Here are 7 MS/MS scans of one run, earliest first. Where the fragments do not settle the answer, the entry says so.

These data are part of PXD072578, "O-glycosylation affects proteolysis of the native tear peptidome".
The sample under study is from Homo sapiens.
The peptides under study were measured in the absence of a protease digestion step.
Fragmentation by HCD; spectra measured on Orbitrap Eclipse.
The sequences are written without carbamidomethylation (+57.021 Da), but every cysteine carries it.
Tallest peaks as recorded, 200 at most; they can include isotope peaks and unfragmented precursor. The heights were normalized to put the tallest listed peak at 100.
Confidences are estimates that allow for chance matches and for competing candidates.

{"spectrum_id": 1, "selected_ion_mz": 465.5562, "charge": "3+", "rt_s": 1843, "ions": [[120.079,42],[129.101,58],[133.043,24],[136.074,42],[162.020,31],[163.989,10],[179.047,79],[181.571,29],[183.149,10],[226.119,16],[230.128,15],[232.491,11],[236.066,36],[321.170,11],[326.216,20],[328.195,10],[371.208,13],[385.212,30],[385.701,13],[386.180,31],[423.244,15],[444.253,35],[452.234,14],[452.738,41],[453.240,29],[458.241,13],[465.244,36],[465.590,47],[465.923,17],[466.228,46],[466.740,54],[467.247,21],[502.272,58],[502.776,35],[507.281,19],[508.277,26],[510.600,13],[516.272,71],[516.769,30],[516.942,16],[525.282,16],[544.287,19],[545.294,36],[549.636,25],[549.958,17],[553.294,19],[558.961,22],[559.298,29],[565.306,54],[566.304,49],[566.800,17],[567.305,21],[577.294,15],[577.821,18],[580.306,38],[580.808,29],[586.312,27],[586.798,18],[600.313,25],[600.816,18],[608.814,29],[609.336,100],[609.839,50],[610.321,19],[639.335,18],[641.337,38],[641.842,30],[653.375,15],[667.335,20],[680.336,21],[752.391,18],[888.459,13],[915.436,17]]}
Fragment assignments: 179.047 y1 +C | 236.066 y2 +G | 386.180 b3 +NRD | 641.337 b5 +VR | 385.212 b6++ +Q | 516.272 b8++ +YV | 580.306 b9++ +Q | 608.814 b10++ +G | 752.391 b6-NH3 | 915.436 b7-NH3 | 133.043 C(cam) immonium | 136.074 Y immonium | 516.769 b8++ isotope | 580.808 b9++ isotope
Matches:
1) NRDVRQYVQGC (confidence 99%)
Mods: only the fixed ones | Elemental formula: C56H91N21O19S | Precursor error: -3.8 ppm | Bonds covered: 6 of 10 | Source protein: Lysozyme C (LYZ, P61626)

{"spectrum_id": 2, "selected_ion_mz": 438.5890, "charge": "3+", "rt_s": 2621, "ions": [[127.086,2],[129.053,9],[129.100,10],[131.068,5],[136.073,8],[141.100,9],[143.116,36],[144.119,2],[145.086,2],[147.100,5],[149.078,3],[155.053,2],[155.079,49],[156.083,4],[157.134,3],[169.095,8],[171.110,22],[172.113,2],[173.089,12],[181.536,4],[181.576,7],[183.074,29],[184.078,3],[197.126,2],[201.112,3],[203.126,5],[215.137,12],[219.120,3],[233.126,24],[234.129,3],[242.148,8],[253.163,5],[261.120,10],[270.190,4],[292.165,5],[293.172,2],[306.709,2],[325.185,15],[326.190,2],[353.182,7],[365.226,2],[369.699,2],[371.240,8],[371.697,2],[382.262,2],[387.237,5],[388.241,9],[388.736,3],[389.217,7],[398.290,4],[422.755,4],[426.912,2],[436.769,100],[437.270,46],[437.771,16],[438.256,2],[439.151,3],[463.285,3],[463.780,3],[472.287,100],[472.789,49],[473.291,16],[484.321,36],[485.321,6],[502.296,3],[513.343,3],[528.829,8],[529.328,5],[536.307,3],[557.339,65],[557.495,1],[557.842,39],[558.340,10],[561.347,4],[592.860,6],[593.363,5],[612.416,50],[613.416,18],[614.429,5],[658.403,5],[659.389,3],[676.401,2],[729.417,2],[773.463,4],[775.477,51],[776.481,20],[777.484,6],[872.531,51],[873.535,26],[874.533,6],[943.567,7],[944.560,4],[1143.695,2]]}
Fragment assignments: 215.137 y2 +PV | 371.240 y3 +R | 484.321 y4 +L | 612.416 y5 +K | 306.709 y5++ | 775.477 y6 +Y | 388.241 y6++ | 872.531 y7 +P | 436.769 y7++ | 943.567 y8 +A | 472.287 y8++ | 528.829 y9++ +L | 557.339 y10++ +G | 592.860 y11++ +A | 197.126 y2-H2O | 183.074 b2-H2O | 353.182 b4-H2O | 173.089 a2 | 141.100 internal AP-CO | 143.116 internal GL-CO | 169.095 internal AP | 171.110 internal GL | 233.126 internal PY-CO | 242.148 internal AGL | 261.120 internal PY | 270.190 internal LR | 292.165 internal YK | 389.217 internal PYK | 502.296 internal PYKL | 561.347 internal YKLR | 658.403 internal PYKLR | 136.073 Y immonium | 144.119 internal GL-CO isotope | 172.113 internal GL isotope | 184.078 b2-H2O isotope | 234.129 internal PY-CO isotope | 437.270 y7++ isotope | 437.771 y7++ 2nd isotope | 472.789 y8++ isotope | 473.291 y8++ 2nd isotope | 485.321 y4 isotope | 529.328 y9++ isotope | 557.842 y10++ isotope | 558.340 y10++ 2nd isotope | 593.363 y11++ isotope | 613.416 y5 isotope | 776.481 y6 isotope | 777.484 y6 2nd isotope | 873.535 y7 isotope | 874.533 y7 2nd isotope
Matches:
1) EAGLAPYKLRPV (confidence 99%)
Mods: none | Elemental formula: C61H100N16O16 | Precursor error: -3.9 ppm | Bonds covered: 10 of 11 | Source protein: Lactotransferrin (LTF, P02788)

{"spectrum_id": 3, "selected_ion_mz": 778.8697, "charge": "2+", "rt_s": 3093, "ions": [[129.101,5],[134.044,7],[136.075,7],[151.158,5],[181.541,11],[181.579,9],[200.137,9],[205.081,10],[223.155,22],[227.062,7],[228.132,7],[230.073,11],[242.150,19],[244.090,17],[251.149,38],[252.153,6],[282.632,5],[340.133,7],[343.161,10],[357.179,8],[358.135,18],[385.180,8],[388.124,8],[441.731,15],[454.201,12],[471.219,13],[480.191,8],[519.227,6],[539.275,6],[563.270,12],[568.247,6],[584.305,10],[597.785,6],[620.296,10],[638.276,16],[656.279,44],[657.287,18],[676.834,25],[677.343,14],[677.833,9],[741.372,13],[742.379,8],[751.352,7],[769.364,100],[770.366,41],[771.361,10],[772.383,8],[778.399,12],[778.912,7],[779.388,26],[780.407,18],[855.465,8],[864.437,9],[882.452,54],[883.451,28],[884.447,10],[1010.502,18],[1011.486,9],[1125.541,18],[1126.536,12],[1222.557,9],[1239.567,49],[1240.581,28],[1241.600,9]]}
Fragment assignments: 134.044 y1 +D | 205.081 y2 +A | 251.149 b2 +HL | 656.279 b6 | 769.364 b7 +L | 385.180 b7++ | 882.452 b8 +L | 441.731 b8++ | 1010.502 b9 +Q | 1125.541 b10 +D | 563.270 b10++ | 1239.567 b11 +N | 620.296 b11++ | 676.834 b12++ +I | 638.276 b6-H2O | 751.352 b7-H2O | 864.437 b8-H2O | 1222.557 b11-NH3 | 223.155 a2 | 741.372 a7 | 200.137 internal NI-CO | 228.132 internal NI | 242.150 internal LQ | 244.090 internal QD | 343.161 internal DNI | 358.135 internal QDN | 471.219 internal LQDN | 252.153 b2 isotope | 657.287 b6 isotope | 742.379 a7 isotope | 770.366 b7 isotope | 883.451 b8 isotope | 884.447 b8 2nd isotope | 1126.536 b10 isotope | 1240.581 b11 isotope
Matches:
1) HLSCSALLQDNIAD (confidence 99%)
Mods: only the fixed ones | Elemental formula: C64H105N19O24S | Precursor error: -3.3 ppm | Bonds covered: 9 of 13 | Source protein: Lysozyme C (LYZ, P61626)

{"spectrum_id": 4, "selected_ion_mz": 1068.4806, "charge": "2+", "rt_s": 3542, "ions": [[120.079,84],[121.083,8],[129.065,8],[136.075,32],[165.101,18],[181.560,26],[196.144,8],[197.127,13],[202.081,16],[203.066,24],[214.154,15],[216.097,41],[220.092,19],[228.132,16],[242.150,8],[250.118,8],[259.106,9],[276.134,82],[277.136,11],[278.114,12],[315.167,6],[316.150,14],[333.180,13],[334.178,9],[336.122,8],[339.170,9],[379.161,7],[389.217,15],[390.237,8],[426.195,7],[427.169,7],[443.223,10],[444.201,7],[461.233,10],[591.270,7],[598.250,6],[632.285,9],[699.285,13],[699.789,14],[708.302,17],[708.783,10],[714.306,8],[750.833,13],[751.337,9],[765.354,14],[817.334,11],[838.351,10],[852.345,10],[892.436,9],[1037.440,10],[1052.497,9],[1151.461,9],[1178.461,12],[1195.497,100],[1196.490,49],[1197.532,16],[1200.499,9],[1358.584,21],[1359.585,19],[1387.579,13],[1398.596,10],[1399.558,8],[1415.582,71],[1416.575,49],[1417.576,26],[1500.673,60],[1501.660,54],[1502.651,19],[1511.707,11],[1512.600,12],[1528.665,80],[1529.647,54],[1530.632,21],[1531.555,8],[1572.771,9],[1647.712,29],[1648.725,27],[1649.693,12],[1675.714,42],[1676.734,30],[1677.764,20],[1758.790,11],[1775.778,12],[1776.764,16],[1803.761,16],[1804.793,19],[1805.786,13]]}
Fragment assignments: 220.092 y2 +NS | 333.180 y3 +I | 461.233 y4 +Q | 216.097 b2 +TN | 379.161 b3 +Y | 1195.497 b11 | 598.250 b11++ | 1358.584 b12 +Y | 1415.582 b13 +G | 708.302 b13++ | 1528.665 b14 +I | 1675.714 b15 +F | 1803.761 b16 +Q | 202.081 y2-H2O | 203.066 y2-NH3 | 315.167 y3-H2O | 316.150 y3-NH3 | 443.223 y4-H2O | 444.201 y4-NH3 | 591.270 y5-NH3 | 1178.461 b11-NH3 | 699.285 b13-H2O++ | 699.789 b13-NH3++ | 1387.579 a13 | 1500.673 a14 | 129.065 internal AG | 214.154 internal QI-CO | 228.132 internal IN | 242.150 internal QI | 250.118 internal NY-CO | 276.134 internal FQ | 278.114 internal NY | 334.178 internal YGI | 389.217 internal IFQ | 120.079 F immonium | 136.075 Y immonium | 121.083 F immonium isotope | 277.136 internal FQ isotope | 1359.585 b12 isotope | 1416.575 b13 isotope | 1417.576 b13 2nd isotope
Matches:
1) TNYNAGDRSTDYGIFQINS (confidence 99%)
Mods: none | Elemental formula: C91H134N26O34 | Precursor error: -4.2 ppm | Bonds covered: 9 of 18 | Source protein: Lysozyme C (LYZ, P61626)

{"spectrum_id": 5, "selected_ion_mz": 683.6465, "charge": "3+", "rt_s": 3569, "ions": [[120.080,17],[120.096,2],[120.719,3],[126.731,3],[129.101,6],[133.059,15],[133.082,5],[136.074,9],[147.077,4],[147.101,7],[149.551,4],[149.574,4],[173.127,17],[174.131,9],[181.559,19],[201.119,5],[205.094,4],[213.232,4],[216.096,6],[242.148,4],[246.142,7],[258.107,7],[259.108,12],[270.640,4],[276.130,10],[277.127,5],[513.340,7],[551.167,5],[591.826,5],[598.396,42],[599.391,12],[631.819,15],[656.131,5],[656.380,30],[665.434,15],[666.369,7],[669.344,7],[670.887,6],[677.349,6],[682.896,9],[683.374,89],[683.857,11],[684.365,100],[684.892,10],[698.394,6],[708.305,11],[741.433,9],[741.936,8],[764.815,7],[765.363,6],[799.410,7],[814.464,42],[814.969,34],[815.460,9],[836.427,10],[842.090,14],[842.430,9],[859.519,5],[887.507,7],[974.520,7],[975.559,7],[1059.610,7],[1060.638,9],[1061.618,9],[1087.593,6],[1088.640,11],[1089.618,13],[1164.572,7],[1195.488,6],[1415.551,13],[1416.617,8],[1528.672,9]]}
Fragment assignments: 133.059 y1 +N | 246.142 y2 +I | 216.096 b2 +TN | 1195.488 b11 | 1415.551 b13 +YG | 708.305 b13++ | 1528.672 b14 +I | 120.080 F immonium | 136.074 Y immonium
Matches:
1) TNYNAGDRSTDYGIFQIN (confidence 90%)
Mods: none | Elemental formula: C88H129N25O32 | Precursor error: -2.9 ppm | Bonds covered: 6 of 17 | Source protein: Lysozyme C (LYZ, P61626)

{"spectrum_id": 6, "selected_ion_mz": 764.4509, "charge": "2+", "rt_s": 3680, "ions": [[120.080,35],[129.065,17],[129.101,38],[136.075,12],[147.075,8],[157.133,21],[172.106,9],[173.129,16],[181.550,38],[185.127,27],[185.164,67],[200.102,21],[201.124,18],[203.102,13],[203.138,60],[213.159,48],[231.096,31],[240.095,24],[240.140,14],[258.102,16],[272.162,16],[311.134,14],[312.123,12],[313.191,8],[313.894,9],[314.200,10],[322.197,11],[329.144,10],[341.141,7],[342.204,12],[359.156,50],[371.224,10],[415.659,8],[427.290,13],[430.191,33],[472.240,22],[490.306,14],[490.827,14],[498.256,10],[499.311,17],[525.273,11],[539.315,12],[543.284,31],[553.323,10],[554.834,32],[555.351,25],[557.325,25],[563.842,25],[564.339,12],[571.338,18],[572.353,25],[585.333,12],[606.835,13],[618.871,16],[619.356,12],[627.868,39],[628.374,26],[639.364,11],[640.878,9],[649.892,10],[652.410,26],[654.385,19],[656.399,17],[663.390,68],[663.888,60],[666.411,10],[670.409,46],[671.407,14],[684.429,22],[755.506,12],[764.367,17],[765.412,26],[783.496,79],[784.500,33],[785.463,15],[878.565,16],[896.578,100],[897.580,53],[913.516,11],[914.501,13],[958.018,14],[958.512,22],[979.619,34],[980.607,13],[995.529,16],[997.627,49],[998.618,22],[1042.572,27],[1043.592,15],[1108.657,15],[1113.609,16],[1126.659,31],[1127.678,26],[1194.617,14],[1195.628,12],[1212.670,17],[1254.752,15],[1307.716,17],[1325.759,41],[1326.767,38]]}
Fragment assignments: 203.138 y2 +LA | 213.159 b2 +IV | 342.204 b3 +E | 557.325 b5 +KS | 670.409 b6 +I | 783.496 b7 +L | 896.578 b8 +L | 997.627 b9 +T | 499.311 b9++ | 1126.659 b10 +E | 563.842 b10++ | 1254.752 b11 +Q | 627.868 b11++ | 1325.759 b12 +A | 663.390 b12++ | 185.127 y2-H2O | 585.333 y11-NH3++ | 539.315 b5-H2O | 652.410 b6-H2O | 878.565 b8-H2O | 979.619 b9-H2O | 980.607 b9-NH3 | 490.306 b9-H2O++ | 1108.657 b10-H2O | 554.834 b10-H2O++ | 618.871 b11-H2O++ | 619.356 b11-NH3++ | 654.385 b12-H2O++ | 185.164 a2 | 314.200 a3 | 172.106 internal QA-CO | 173.129 internal SI-CO | 200.102 internal QA | 201.124 internal SI | 203.102 internal TE-CO | 231.096 internal TE | 311.134 internal EQA-H2O | 329.144 internal EQA | 341.141 internal TEQ-H2O | 359.156 internal TEQ | 427.290 internal SILL | 430.191 internal TEQA | 472.240 internal LTEQ | 564.339 b10++ isotope | 628.374 b11++ isotope | 663.888 b12++ isotope | 671.407 b6 isotope | 784.500 b7 isotope | 897.580 b8 isotope | 1326.767 b12 isotope
Matches:
1) IVEKSILLTEQALA (confidence 99%)
Mods: none | Elemental formula: C69H122N16O22 | Precursor error: -3.1 ppm | Bonds covered: 10 of 13 | Source protein: Extracellular glycoprotein lacritin (LACRT, Q9GZZ8)

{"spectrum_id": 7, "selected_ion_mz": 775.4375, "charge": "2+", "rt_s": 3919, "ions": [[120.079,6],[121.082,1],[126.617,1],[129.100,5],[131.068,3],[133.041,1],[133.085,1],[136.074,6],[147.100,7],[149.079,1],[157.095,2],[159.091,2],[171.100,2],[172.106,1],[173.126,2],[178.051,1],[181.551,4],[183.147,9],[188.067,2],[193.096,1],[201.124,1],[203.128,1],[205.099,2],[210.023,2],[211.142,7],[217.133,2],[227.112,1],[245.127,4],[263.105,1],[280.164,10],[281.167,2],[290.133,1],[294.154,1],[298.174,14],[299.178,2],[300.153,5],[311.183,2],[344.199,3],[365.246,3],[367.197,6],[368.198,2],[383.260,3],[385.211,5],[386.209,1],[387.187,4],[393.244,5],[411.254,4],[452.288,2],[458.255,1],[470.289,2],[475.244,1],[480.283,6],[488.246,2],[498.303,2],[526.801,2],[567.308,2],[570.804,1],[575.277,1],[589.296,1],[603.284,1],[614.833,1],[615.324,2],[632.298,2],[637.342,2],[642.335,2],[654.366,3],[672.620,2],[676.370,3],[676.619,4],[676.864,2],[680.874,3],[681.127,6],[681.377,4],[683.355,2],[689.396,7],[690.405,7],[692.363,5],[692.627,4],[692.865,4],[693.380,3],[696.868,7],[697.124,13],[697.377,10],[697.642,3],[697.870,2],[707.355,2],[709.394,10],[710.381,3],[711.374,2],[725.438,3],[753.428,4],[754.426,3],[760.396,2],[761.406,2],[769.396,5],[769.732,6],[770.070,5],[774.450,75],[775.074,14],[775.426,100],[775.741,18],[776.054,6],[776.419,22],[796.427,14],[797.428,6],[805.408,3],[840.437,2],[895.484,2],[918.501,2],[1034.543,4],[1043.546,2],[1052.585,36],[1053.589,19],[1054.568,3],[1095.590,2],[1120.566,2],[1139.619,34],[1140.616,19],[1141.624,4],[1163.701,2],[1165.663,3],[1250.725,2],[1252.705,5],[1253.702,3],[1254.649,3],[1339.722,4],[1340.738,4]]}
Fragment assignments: 300.153 y3 +PPS | 709.394 y7 | 1052.585 y10 +PFV | 526.801 y10++ | 1165.663 y11 +L | 1252.705 y12 +S | 298.174 b3 +SPL | 385.211 b4 +S | 1250.725 b12 | 692.363 y7-NH3 | 280.164 b3-H2O | 367.197 b4-H2O | 480.283 b5-H2O | 157.095 a2 | 311.183 internal PGR | 654.366 internal PFVPGR | 120.079 F immonium | 121.082 F immonium isotope | 281.167 b3-H2O isotope | 299.178 b3 isotope | 368.198 b4-H2O isotope | 1053.589 y10 isotope | 1253.702 y12 isotope
Matches:
1) SPLSLPFVPGRVPPS (confidence 55%)
2) PLSLPFVPGRVPPSS (confidence 30%)
Different peptides fit this precursor.